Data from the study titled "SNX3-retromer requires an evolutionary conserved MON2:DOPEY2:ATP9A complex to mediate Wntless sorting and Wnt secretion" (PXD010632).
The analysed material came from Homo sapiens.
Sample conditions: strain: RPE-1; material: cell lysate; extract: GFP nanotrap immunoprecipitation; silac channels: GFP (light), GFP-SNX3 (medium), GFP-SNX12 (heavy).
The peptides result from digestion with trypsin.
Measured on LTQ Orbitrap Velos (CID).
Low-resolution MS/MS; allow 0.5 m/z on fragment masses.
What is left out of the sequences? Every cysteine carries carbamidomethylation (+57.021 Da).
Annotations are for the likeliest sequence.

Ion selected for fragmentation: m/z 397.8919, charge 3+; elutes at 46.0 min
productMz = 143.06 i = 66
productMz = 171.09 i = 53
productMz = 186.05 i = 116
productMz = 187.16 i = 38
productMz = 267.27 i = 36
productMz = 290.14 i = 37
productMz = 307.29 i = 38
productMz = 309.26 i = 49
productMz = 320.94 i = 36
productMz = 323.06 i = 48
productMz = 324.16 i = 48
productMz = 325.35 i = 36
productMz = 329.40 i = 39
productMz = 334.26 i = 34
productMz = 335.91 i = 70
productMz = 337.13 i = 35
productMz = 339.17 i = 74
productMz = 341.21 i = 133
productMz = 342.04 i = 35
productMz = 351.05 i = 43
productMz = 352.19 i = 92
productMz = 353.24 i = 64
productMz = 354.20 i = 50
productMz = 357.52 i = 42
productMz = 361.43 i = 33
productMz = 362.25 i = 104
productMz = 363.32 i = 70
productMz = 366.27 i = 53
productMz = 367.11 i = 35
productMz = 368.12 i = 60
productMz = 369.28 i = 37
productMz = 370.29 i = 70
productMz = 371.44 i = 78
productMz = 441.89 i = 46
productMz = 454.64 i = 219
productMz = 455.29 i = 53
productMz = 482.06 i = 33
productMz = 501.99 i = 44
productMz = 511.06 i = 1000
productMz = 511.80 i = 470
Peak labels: no assignments
Best hit: unidentified
Precursor neutral mass: 1190.654 Da